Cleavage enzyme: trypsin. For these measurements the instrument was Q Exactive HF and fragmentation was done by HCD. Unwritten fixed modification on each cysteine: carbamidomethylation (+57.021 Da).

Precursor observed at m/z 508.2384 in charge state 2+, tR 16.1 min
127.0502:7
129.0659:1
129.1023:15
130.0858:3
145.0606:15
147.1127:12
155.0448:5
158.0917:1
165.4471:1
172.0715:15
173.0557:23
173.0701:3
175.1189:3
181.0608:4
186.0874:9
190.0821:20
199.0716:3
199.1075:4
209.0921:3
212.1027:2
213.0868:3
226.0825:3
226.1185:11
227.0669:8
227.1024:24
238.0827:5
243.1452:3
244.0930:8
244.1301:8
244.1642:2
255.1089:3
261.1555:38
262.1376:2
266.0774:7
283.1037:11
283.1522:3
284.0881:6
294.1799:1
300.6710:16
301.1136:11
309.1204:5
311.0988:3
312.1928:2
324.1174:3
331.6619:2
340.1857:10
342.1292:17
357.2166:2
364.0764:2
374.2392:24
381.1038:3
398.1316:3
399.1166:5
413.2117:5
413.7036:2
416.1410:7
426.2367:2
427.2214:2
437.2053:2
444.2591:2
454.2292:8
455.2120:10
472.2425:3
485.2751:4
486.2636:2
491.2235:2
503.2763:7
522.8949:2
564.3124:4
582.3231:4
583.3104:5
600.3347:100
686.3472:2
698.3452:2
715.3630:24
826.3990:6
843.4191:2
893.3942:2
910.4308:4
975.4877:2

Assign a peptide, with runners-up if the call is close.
{"DGQDPEINK": "99%"}

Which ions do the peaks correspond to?
ion	m/z
y1-18	129.1023
y1-17	130.0858
a2	145.0606
y1	147.1127
b2-18	155.0448
int. GQ-28	158.0917
b2	173.0557
int. GQ	186.0874
int. PE-28	199.1075
int. PE-18	209.0921
int. DP	213.0868
int. PE	227.1024
y2-18	243.1452
int. QD	244.0930
y2-17	244.1301
y2	261.1555
b3-18	283.1037
b3-17	284.0881
y5(2+)	300.6710
b3	301.1136
int. DPE-18	324.1174
int. PEI	340.1857
int. DPE	342.1292
y3-17	357.2166
y3	374.2392
b4-18	398.1316
b4-17	399.1166
y7-18(2+)	413.2117
y7-17(2+)	413.7036
b4	416.1410
int. PEIN	454.2292
int. DPEI	455.2120
y4-18	485.2751
y5-18	582.3231
y5-17	583.3104
y5	600.3347
y6	715.3630
y7-17	826.3990
y7	843.4191

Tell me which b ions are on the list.
b2, b3 and b4.

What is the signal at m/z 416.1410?
The identity of the m/z 416.1410 peak is b4: the first 4 residues (DGQD), charge 1+.